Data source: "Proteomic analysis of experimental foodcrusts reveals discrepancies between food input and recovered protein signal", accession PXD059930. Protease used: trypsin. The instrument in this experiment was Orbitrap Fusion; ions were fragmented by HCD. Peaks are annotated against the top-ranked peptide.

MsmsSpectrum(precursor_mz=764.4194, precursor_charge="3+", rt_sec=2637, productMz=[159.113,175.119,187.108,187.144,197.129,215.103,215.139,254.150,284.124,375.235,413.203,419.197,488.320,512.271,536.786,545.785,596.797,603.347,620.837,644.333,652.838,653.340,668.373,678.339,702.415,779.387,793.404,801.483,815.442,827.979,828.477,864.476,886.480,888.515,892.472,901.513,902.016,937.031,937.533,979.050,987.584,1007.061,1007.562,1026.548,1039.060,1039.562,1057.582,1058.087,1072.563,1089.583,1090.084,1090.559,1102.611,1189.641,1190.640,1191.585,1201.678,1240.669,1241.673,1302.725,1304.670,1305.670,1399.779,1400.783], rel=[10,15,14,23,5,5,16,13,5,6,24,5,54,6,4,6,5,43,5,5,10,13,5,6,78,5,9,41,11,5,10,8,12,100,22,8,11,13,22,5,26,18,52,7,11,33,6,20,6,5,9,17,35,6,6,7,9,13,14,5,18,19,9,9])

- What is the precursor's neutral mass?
  2290.236 Da, where the mass equals 3 times (m/z − 1.00728).

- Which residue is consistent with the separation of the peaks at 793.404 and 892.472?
  Difference 99.068, in line with valine (V) (residue mass 99.068).

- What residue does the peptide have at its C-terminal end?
  The residue is arginine (R).

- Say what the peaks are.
  175.12 = y1 +R, 375.24 = y3 +TV, 488.32 = y4 +L, 603.35 = y5 +D, 702.42 = y6 +V, 801.48 = y7 +V, 888.52 = y8 +S, 987.58 = y9 +V, 1102.61 = y10 +D, 1201.68 = y11 +V, 1302.73 = y12 +T, 1399.78 = y13 +P, 827.98 = y15 2+ +RV, 901.51 = y16 2+ +F, 937.03 = y17 2+ +A, 1039.06 = y19 2+ +GM[+15.9949], 1089.58 = y20 2+ +T, 215.14 = b2 +LT, 419.20 = b4 +GM[+15.9949], 793.40 = b7 +AFR, 892.47 = b8 +V, 545.79 = b10 2+ +PT, 1189.64 = b11 +V, 1304.67 = b12 +D, 652.84 = b12 2+, 1007.06 = y19-CH4SO 2+, 1057.58 = y20-CH4SO 2+, 197.13 = b2-H2O, 254.15 = b3-H2O, 828.48 = b8-CH4SO, 1072.56 = b10-H2O, 536.79 = b10-H2O 2+, 1240.67 = b12-CH4SO, 187.14 = a2, 864.48 = a8, 159.11 = int(VS-CO), 187.11 = int(VS), 215.10 = int(VD), 413.20 = int(PTVD), 512.27 = int(PTVDV), 653.34 = b12 2+ 13C, 902.02 = y16 2+ 13C, 937.53 = y17 2+ 13C, 1090.08 = y20 2+ 13C, 1190.64 = b11 13C, 1241.67 = b12-CH4SO 13C, 1305.67 = b12 13C, 1400.78 = y13 13C

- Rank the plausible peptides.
  LTGM[+15.9949]AFRVPTVDVSVVDLTVR, probability 0.98

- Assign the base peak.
  At m/z 888.515: y8, corresponding to the last 8 residues (SVVDLTVR), charge 1+.